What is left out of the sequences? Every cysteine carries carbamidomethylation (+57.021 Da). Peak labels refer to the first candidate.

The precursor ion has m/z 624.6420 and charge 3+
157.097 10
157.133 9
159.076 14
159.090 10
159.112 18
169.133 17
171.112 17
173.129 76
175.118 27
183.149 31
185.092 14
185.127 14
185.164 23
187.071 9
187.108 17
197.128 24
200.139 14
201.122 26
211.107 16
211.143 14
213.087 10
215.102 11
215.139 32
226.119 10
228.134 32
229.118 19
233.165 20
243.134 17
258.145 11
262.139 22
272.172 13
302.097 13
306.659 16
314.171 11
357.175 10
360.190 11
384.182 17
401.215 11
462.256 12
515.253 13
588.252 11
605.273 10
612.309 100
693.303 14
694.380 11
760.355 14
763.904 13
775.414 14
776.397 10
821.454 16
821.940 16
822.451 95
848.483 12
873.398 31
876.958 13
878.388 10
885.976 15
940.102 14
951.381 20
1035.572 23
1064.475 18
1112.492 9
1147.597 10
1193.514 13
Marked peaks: 175.118 is y1 +R, 401.215 is y3 +PE, 515.253 is y4 +N, 612.309 is y5 +P, 306.659 is y5^2, 822.451 is y7 +PI, 462.256 is y8^2 +T, 197.128 is b2 +PV, 360.190 is b3 +Y, 693.303 is b5 +WM[+15.9949], 878.388 is b7 +GQ, 384.182 is y3-NH3, 169.133 is a2, 159.090 is imm(W)
Putative IDs: {"PVYWM[+15.9949]GQATPIPNPER": "98%"}
Theoretical neutral mass: 1870.9036 Da
Share of listed intensity explained: 31%

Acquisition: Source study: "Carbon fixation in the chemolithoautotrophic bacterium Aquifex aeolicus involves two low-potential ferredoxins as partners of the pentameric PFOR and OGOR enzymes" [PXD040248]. The origin of the sample is Aquifex aeolicus. Recorded for this sample: strain: VF5; material: cells; medium: SME mineral medium with thiosulfate under H2/CO2; time: late exponential phase; extract: total protein extract (5% SDS), S-Trap digestion. The digestion used trypsin. Fragmentation: HCD; instrument: Q Exactive.